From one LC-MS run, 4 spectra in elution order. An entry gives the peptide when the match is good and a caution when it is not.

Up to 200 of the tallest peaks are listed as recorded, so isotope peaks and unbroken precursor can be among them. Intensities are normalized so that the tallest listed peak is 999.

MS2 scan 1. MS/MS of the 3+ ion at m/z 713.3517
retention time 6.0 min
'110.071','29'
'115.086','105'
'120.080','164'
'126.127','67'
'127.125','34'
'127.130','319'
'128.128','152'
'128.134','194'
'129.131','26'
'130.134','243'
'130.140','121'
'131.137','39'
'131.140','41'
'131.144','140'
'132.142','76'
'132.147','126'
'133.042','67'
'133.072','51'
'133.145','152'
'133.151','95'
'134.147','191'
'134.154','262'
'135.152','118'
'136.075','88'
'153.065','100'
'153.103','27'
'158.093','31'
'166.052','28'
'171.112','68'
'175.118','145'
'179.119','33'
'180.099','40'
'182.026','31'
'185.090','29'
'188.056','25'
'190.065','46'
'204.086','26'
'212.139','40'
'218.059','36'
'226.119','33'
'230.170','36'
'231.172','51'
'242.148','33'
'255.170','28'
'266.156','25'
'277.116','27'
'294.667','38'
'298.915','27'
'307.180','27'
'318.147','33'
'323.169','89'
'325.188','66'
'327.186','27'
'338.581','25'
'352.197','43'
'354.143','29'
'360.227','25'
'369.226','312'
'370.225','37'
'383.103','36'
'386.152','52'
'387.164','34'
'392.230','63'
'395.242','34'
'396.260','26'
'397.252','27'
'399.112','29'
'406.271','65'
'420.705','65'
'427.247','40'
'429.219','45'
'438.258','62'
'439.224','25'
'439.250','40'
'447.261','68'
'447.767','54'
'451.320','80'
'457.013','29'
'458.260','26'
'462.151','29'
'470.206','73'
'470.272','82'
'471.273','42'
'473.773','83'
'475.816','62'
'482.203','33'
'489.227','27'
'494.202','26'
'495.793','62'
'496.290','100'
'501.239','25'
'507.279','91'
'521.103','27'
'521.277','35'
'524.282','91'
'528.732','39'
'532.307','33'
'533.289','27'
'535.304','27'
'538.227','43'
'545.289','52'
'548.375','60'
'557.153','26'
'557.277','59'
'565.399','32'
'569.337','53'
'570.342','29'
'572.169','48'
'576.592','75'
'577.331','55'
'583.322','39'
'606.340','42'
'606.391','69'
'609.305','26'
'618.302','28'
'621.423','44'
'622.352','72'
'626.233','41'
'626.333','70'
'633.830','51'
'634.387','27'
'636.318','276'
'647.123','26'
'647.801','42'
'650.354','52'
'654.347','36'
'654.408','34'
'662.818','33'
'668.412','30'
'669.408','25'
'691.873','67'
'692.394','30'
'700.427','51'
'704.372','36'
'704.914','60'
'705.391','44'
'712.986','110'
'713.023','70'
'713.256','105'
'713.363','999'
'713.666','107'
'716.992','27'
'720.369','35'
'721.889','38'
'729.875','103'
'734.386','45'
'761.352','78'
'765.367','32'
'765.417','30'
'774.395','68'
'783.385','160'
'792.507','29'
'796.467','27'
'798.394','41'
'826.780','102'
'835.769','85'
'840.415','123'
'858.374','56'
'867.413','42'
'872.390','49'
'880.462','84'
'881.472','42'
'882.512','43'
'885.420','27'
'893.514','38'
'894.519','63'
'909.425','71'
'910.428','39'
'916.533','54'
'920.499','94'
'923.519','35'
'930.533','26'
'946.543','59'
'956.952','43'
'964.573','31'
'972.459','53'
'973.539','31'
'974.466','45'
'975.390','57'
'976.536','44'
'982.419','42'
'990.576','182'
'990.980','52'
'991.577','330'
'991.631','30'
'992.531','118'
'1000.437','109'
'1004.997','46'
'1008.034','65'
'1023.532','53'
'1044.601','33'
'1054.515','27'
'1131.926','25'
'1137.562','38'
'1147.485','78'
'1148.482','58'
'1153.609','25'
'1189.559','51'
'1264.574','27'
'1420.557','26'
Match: (+304.21)-SDEFGC(+57.02)M(+15.99)PPQVVTPPR selected as M+1 99%
Measured neutral mass: 2137.033 Da (M+1 peak)
Fragment ions: prec(3+) 13C (713.363), y9 13C (991.577), reporter (127.130), y3 (369.226), b3 (636.318), reporter (134.154), reporter (130.134), reporter (128.134), reporter (134.147), y9 (990.576), imm F (120.080), b4 (783.385), reporter (133.145), reporter (128.128), y1 (175.118), reporter (131.144), reporter (132.147), b5 (840.415), reporter (130.140), reporter (135.152), b6 (1000.437), y9(2+) 13C (496.290), reporter (133.151), b2 (507.279), y4 (470.272), b7 (1147.485), reporter (132.142), int. M(+15.99)PPQ (470.206), prec(3+) (713.023), y8(2+) (447.261), reporter (126.127), imm C(cam) (133.042), int. PQV (325.188), y8 13C (894.519), y9(2+) (495.793), y8-H2O(2+) (438.258), b7 13C (1148.482), y8(2+) 13C (447.767), y5 (569.337), y3-NH3 (352.197), b6-H2O (982.419), y4 13C (471.273), reporter (131.140), reporter (131.137), y8 (893.514), y3 13C (370.225), reporter (127.125), b4-H2O (765.367), y1-NH3 (158.093), y9-NH3 (973.539), y6 (668.412), y5 13C (570.342), int. GC(+57.02)M(+15.99)P (462.151), b3-H2O (618.302), y7 (796.467), reporter (129.131)

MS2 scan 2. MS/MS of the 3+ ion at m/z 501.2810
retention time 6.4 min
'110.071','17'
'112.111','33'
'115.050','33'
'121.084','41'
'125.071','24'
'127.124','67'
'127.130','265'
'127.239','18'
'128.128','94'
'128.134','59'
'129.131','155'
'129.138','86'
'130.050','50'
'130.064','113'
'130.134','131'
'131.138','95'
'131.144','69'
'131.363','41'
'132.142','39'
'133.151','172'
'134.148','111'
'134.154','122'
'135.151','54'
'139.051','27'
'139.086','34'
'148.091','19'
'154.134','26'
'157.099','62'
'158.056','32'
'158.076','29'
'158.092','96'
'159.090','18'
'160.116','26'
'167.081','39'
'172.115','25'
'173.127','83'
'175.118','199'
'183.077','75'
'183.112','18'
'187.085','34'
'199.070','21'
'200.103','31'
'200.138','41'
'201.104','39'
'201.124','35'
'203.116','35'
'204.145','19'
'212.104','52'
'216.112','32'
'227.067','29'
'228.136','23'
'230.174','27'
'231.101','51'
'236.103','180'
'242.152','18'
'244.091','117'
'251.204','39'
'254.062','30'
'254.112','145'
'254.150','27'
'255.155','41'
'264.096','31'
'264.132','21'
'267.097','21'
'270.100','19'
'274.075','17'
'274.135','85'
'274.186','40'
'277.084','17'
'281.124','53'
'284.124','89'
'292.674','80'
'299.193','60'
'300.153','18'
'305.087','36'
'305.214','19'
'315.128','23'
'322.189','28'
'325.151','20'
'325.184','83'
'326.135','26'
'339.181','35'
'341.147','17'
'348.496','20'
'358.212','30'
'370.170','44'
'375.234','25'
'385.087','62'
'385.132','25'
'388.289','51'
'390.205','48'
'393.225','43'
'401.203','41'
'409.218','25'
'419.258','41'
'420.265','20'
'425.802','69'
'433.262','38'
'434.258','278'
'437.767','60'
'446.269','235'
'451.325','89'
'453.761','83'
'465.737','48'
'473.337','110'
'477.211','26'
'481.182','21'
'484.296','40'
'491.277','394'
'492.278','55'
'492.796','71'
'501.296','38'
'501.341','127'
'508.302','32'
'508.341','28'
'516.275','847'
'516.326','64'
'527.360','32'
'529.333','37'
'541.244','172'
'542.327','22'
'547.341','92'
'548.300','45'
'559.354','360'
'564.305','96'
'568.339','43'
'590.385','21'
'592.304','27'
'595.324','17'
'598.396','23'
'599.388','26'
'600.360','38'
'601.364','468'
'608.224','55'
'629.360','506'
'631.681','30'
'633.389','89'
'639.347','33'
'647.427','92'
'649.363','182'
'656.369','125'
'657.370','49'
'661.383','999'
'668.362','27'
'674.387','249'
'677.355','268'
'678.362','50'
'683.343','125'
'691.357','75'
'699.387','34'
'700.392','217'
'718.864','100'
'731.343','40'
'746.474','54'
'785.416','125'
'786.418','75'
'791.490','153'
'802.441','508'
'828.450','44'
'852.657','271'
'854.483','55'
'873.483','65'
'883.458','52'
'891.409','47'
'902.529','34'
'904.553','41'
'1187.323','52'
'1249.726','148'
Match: (+304.21)-D(-18.01)NLAQDLATVR 85%; or none of these 15%
Measured neutral mass: 1500.821 Da
Fragment ions: b2 (516.275), y7 (802.441), b3 (629.360), a3 (601.364), y5 (559.354), reporter (127.130), y6 (674.387), y4 (446.269), b4 (700.392), y1 (175.118), reporter (133.151), reporter (129.131), reporter (130.134), y7-NH3 (785.416), y6-H2O (656.369), reporter (134.154), reporter (134.148), y1-NH3 (158.092), reporter (131.138), reporter (128.128), reporter (129.138), y7-NH3 13C (786.418), reporter (131.144), reporter (127.124), y8 (873.483), reporter (128.134), reporter (135.151), y6-H2O 13C (657.370), b5 (828.450), int. DLAT (401.203), y2 (274.186), reporter (132.142), y3-NH3 (358.212), y3 (375.234), int. AQD (315.128), y5-NH3 (542.327), tag ion (305.214), int. DLA (300.153)

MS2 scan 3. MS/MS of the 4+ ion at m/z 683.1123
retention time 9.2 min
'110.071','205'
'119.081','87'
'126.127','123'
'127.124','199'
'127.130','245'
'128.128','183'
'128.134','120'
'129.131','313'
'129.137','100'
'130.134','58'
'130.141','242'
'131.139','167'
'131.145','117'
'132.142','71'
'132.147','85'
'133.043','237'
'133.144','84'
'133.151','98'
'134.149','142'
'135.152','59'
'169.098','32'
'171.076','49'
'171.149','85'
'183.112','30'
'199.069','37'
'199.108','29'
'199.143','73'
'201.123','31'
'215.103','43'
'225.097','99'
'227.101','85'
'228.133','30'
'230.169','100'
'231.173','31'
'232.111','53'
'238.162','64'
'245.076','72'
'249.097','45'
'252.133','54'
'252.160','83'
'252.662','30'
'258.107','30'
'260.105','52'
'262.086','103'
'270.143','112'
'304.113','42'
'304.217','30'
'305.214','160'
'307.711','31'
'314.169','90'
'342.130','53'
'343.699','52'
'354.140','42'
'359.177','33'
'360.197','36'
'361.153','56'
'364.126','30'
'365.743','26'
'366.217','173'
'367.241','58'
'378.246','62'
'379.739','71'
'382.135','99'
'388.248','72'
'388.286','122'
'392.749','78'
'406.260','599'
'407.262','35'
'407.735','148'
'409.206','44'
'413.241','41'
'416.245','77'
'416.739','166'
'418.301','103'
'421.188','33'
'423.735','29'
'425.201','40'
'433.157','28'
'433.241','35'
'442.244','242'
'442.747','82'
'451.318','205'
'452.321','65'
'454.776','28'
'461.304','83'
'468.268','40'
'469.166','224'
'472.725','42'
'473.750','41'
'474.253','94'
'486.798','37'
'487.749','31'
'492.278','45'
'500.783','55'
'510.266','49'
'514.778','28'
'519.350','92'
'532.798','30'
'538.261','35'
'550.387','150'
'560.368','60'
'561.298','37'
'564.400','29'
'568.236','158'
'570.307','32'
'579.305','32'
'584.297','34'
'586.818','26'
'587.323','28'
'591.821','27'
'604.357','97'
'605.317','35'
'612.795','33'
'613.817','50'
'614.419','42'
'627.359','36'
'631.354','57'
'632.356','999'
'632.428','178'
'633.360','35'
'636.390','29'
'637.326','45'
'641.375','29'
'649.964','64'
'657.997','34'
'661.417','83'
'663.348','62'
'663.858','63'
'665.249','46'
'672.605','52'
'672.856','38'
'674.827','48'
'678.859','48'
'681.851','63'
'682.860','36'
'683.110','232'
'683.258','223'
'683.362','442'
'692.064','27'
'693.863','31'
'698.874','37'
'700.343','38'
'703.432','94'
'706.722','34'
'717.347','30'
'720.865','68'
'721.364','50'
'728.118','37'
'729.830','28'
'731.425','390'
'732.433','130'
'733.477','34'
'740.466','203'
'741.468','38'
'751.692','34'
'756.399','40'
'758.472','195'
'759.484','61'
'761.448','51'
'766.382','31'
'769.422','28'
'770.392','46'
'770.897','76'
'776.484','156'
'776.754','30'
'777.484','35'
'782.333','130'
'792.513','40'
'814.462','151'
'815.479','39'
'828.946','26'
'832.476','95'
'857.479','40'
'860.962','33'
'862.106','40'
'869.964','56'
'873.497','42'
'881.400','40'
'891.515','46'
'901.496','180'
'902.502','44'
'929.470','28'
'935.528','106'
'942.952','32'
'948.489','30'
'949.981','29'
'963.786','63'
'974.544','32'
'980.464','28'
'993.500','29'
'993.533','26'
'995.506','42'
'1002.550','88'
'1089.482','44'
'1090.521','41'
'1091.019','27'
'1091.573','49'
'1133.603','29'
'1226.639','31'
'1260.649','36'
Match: no confident match
Measured neutral mass: 2728.420 Da

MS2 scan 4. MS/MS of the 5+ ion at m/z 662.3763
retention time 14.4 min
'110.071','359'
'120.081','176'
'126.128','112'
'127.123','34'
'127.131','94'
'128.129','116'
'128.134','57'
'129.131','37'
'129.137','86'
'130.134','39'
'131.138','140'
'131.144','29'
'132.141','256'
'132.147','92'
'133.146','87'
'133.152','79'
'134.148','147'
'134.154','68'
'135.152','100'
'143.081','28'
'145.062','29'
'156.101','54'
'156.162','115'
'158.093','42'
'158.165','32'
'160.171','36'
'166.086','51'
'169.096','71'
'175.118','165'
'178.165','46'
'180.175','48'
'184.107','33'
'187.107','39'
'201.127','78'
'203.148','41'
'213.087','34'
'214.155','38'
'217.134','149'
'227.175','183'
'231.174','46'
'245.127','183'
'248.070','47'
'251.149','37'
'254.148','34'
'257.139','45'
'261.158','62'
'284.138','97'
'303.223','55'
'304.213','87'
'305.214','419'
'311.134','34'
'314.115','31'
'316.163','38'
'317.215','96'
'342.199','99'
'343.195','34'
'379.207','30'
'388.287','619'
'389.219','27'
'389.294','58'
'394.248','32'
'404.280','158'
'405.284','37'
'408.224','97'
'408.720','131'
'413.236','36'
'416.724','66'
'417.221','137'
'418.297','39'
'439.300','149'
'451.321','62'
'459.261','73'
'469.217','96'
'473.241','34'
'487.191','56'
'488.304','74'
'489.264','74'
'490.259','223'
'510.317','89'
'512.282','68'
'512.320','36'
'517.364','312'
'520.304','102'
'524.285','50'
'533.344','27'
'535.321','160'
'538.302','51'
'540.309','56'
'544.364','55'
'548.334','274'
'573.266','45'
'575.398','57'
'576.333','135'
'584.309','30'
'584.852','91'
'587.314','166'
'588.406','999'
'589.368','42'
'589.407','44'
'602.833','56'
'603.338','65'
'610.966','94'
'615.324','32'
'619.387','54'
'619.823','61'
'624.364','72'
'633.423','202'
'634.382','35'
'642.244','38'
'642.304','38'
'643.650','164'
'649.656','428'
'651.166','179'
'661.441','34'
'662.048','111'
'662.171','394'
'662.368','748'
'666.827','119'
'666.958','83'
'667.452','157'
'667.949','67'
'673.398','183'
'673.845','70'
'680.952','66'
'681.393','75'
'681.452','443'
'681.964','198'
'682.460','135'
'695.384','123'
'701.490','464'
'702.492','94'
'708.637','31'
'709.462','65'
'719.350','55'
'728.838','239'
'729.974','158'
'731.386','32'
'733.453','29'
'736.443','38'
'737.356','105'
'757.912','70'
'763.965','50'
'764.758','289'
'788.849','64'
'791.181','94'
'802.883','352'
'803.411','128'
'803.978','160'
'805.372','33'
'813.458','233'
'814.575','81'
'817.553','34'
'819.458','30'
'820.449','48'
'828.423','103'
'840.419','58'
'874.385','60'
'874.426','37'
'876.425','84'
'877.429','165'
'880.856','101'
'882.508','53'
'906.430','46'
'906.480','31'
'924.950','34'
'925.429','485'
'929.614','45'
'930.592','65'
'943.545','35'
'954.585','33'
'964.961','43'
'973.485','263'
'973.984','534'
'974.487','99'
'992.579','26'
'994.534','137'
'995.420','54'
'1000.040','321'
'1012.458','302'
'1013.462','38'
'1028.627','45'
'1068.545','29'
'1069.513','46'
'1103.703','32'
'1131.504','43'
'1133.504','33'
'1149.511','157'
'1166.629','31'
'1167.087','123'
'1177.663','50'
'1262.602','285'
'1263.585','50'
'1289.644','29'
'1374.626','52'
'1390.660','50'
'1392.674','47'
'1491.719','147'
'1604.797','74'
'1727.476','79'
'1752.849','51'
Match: (+304.21)-VLALLDK(+304.21)PPFLTQLHSC(+57.02)FQTVDR selected as M+1 99%
Measured neutral mass: 3306.845 Da (M+1 peak)
Fragment ions: b3 (588.406), y16(2+) 13C (973.984), y7 (925.429), b4 (701.490), b7(2+) (681.452), tag ion (305.214), imm H (110.071), y13(2+) (802.883), b2 (517.364), y8 (1012.458), y10 (1262.602), y16(2+) (973.485), reporter (132.141), y4 (490.259), imm F (120.081), y1 (175.118), b8(2+) (729.974), b1 (404.280), y9 (1149.511), reporter (134.148), y12 (1491.719), reporter (131.138), reporter (128.129), reporter (126.128), y12-H2O(2+) (737.356), reporter (135.152), y16(2+) 13C2 (974.487), b4 13C (702.492), reporter (127.131), reporter (132.147), reporter (133.146), reporter (129.137), y14(2+) (876.425), b5 (814.575), reporter (133.152), y13 (1604.797), int. PFLT (459.261), reporter (134.154), reporter (128.134), y8-NH3 (995.420), y11 (1390.660), b6 (929.614), b3 13C (589.407), y16-NH3(2+) (964.961), y9-H2O (1131.504), y1-NH3 (158.093), reporter (130.134), y8 13C (1013.462), b1 13C (405.284), reporter (129.131), int. LTQ (343.195), y4-NH3 (473.241), y15(2+) (924.950), reporter (127.123), int. QLH (379.207), reporter (131.144), y3 (389.219)

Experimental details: Source species: Homo sapiens. Sample conditions: run type: fraction series; material: spinal cord tissue; extract: high-pH reversed-phase peptide fraction; fraction: 57. The protease here was trypsin. Instrument: Orbitrap Astral, HCD.